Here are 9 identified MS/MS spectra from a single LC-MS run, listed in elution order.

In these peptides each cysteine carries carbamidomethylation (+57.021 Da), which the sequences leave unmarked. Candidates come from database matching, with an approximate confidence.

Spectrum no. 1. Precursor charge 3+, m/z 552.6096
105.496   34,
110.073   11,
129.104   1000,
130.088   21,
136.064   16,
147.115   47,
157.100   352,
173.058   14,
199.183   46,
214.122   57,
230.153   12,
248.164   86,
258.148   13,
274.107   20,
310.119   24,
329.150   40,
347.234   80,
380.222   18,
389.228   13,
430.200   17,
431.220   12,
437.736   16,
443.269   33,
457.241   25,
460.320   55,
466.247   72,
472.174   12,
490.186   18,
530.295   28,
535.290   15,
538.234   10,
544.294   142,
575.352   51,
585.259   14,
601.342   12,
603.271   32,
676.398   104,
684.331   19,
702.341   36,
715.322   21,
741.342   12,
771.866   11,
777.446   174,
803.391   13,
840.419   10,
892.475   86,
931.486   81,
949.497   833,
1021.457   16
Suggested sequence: IIDGHVEMCASPAQK
Estimated probability: 90%
Mods: only the fixed ones
Taxon: Brochothrix thermosphacta
Marked peaks: 147.115: y1 | 443.269: y4 | 530.295: y5 | 601.342: y6 | 1021.457: y9 | 715.322: y13++ | 771.866: y14++ | 129.104: y1-H2O | 130.088: y1-NH3 | 258.148: y2-NH3 | 199.183: a2 | 110.073: imm(H)
Probably mixed in: GVGDTTDIVTK, 2+, precursor 553.30. Ions: 157.100: b2 | 214.122: b3 | 248.164: y2 | 329.150: b4 | 347.234: y3 | 430.200: b5 | 460.320: y4 | 575.352: y5 | 676.398: y6 | 777.446: y7 | 892.475: y8 | 949.497: y9

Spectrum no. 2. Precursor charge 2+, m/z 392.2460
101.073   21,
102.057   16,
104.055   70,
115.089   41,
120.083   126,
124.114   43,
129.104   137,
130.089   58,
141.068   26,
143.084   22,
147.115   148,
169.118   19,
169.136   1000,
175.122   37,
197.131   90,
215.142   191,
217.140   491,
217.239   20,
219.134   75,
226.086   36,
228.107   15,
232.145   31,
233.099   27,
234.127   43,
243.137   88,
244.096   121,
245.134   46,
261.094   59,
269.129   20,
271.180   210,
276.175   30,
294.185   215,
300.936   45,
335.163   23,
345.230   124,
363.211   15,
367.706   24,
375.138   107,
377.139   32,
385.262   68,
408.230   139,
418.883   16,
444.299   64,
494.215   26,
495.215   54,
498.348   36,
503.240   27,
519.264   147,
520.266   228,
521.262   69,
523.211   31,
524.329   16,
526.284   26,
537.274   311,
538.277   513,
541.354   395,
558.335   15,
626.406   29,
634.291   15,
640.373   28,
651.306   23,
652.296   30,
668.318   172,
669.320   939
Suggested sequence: IEPVIGR
Estimated probability: 98%
Mods: none
Taxon: Brochothrix thermosphacta
Marked peaks: 175.122: y1 | 232.145: y2 | 345.230: y3 | 444.299: y4 | 541.354: y5 | 271.180: y5++ | 243.137: b2 | 524.329: y5-NH3 | 215.142: a2 | 102.057: imm(E)

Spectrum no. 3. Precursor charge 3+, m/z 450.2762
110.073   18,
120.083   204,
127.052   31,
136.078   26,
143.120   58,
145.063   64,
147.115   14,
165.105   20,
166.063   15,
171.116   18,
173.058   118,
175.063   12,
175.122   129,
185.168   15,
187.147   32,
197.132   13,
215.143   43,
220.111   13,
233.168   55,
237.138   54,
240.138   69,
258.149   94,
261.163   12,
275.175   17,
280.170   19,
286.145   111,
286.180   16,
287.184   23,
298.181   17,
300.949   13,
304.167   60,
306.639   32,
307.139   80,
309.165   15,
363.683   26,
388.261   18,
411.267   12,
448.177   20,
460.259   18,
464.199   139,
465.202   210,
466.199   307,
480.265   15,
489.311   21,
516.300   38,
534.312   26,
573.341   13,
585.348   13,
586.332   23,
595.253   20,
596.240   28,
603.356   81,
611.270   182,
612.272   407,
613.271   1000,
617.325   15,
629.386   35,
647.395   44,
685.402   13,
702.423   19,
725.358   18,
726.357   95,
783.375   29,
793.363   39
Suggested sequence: VHPVTLVNTLQK
Estimated probability: 90%
Mods: none
Marked peaks: 147.115: y1 | 275.175: y2 | 388.261: y3 | 489.311: y4 | 603.356: y5 | 702.423: y6 | 237.138: b2 | 534.312: b5 | 647.395: b6 | 258.149: y2-NH3 | 585.348: y5-H2O | 586.332: y5-NH3 | 685.402: y6-NH3 | 516.300: b5-H2O | 629.386: b6-H2O | 110.073: imm(H)

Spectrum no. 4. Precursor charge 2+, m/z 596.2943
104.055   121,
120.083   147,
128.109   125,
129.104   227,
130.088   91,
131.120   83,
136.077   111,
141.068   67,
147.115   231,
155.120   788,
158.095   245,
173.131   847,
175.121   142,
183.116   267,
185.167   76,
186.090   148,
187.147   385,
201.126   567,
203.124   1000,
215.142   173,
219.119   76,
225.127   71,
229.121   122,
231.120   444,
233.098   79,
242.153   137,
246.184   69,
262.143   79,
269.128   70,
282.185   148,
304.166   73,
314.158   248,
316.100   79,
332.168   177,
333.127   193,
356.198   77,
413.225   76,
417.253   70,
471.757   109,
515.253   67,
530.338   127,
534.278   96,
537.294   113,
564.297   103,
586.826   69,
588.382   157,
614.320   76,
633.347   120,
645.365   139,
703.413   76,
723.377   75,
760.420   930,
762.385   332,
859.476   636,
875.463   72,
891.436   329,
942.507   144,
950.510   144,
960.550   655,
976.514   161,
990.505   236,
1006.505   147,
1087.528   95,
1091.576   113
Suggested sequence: NAM(+15.99)VDDLLER
Estimated probability: 90%
Mods: oxidation on M3
Taxon: Brochothrix thermosphacta
Marked peaks: 175.121: y1 | 304.166: y2 | 417.253: y3 | 530.338: y4 | 645.365: y5 | 1006.505: y8 | 186.090: b2 | 333.127: b3 | 942.507: y8-CH4SO | 269.128: b3-CH4SO | 316.100: b3-NH3 | 158.095: a2 | 564.297: p-CH4SO++ | 104.055: imm(M)

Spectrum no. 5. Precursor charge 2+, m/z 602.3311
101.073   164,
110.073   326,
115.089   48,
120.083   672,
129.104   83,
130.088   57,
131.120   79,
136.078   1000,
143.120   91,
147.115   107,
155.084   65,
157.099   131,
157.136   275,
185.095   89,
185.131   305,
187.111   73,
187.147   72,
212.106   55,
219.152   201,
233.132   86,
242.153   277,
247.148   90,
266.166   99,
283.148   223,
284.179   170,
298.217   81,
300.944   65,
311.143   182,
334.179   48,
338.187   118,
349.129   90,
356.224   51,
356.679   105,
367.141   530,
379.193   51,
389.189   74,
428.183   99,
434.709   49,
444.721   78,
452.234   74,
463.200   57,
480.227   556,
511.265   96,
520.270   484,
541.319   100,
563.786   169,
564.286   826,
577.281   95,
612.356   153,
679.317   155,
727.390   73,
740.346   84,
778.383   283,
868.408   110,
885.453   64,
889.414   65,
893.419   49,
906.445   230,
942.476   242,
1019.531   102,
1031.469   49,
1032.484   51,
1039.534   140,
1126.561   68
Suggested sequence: ALLQVDPEYR
Estimated probability: 99%
Mods: none
Taxon: Brochothrix thermosphacta
Marked peaks: 338.187: y2 | 564.286: y4 | 679.317: y5 | 778.383: y6 | 906.445: y7 | 1019.531: y8 | 185.131: b2 | 298.217: b3 | 889.414: y7-NH3 | 444.721: y7-H2O++ | 157.136: a2 | 101.073: imm(Q) | 136.078: imm(Y)

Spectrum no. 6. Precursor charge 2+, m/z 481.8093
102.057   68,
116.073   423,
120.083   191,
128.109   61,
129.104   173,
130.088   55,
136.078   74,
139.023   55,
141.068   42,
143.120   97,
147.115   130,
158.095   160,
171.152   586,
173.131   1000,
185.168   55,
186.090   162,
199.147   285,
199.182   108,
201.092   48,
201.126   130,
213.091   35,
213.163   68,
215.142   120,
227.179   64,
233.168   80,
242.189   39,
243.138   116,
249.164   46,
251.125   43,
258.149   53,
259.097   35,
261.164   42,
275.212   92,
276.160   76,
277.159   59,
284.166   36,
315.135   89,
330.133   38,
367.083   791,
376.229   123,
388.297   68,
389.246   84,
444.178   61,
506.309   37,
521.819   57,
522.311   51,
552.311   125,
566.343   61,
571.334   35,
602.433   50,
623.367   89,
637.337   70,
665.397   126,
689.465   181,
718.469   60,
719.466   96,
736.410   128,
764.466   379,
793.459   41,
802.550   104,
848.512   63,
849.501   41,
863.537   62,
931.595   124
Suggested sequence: VVVLYIEK
Estimated probability: 99%
Mods: none
Taxon: Brochothrix thermosphacta
Marked peaks: 147.115: y1 | 276.160: y2 | 389.246: y3 | 552.311: y4 | 665.397: y5 | 764.466: y6 | 863.537: y7 | 199.147: b2 | 129.104: y1-H2O | 130.088: y1-NH3 | 258.149: y2-H2O | 171.152: a2 | 376.229: VLY internal | 102.057: imm(E) | 136.078: imm(Y)
Probably mixed in: SINAEEISTIIKK, 3+, precursor 482.62. Ions: 201.126: b2 | 275.212: y2 | 388.297: y3 | 602.433: y5 | 689.465: y6 | 802.550: y7 | 931.595: y8

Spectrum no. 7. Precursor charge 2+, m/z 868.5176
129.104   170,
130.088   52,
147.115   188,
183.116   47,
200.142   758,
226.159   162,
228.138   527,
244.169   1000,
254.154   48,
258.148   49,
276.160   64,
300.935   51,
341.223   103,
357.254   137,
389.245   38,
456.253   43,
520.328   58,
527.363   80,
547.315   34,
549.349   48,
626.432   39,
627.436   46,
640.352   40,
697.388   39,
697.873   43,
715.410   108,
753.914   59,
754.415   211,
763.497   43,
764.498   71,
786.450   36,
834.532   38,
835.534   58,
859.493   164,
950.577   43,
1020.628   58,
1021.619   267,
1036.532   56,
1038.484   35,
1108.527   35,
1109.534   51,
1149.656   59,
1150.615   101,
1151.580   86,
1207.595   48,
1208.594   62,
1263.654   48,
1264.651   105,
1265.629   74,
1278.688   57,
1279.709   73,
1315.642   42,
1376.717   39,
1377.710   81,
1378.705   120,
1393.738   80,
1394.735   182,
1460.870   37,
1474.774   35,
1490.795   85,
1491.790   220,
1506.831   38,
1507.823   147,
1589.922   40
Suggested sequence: ELIRPEVLAPAGTLEK
Estimated probability: 90%
Mods: none
Taxon: Brochothrix thermosphacta
Marked peaks: 147.115: y1 | 276.160: y2 | 389.245: y3 | 547.315: y5 | 715.410: y7 | 786.450: y8 | 950.577: b8 | 1021.619: b9 | 1460.870: b14 | 1589.922: b15 | 129.104: y1-H2O | 130.088: y1-NH3 | 258.148: y2-H2O
Probably mixed in: NILDEENAAHVGIIPK, 2+, precursor 866.98. Ions: 228.138: b2 | 244.169: y2 | 341.223: b3 | 357.254: y3 | 456.253: b4 | 527.363: y5 | 626.432: y6 | 763.497: y7 | 834.532: y8

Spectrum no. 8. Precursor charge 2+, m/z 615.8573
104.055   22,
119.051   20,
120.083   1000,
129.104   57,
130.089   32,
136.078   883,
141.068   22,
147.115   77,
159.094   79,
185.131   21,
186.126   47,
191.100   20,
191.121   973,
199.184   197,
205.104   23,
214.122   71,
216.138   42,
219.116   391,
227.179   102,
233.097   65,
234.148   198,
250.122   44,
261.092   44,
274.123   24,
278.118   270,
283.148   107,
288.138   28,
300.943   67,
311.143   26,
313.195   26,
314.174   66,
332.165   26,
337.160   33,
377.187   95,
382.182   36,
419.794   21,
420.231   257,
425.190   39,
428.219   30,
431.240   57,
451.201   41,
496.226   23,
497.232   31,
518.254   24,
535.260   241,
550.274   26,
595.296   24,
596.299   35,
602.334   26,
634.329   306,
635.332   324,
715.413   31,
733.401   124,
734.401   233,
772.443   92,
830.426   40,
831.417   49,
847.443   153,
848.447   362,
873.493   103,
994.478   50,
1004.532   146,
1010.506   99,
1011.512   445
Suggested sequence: LIMTGLENIAR
Estimated probability: 90%
Mods: none
Marked peaks: 602.334: y5 | 715.413: y6 | 772.443: y7 | 873.493: y8 | 1004.532: y9 | 227.179: b2 | 199.184: a2 | 104.055: imm(M)
Probably mixed in: AFYNVVDWSK, 2+, precursor 614.81. Ions: 147.115: y1 | 219.116: b2 | 234.148: y2 | 382.182: b3 | 420.231: y3 | 496.226: b4 | 535.260: y4 | 595.296: b5 | 634.329: y5 | 733.401: y6 | 847.443: y7 | 1010.506: y8

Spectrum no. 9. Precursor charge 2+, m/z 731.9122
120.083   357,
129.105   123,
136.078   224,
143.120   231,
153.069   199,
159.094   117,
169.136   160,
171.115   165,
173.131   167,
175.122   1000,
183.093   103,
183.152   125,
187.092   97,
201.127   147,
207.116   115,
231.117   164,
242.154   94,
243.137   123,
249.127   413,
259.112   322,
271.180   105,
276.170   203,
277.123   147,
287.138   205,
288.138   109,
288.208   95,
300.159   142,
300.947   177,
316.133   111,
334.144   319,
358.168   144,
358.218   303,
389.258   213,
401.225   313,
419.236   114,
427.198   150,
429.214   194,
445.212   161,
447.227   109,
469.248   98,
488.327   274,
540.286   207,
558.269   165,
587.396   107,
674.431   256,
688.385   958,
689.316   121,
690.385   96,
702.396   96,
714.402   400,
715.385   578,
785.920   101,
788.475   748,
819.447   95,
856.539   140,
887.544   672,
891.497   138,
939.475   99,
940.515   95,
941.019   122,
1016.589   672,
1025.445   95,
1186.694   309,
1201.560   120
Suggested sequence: EFGLEVNSVVITR
Estimated probability: 99%
Mods: none
Taxon: Brochothrix thermosphacta
Marked peaks: 175.122: y1 | 276.170: y2 | 389.258: y3 | 488.327: y4 | 587.396: y5 | 674.431: y6 | 788.475: y7 | 887.544: y8 | 1016.589: y9 | 1186.694: y11 | 277.123: b2 | 334.144: b3 | 447.227: b4 | 259.112: b2-H2O | 316.133: b3-H2O | 558.269: b5-H2O | 249.127: a2 | 419.236: a4 | 143.120: GL-CO internal | 171.115: GL internal | 243.137: LE internal | 300.159: GLE internal | 120.083: imm(F)

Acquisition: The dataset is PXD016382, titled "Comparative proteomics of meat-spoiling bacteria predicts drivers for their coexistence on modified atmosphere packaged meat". The sample: material: bacterial cells; medium: meat simulation medium; time: exponential growth phase. Protease used: trypsin. The peptide ions were fragmented by HCD; the mass spectrometer was Q Exactive HF-X.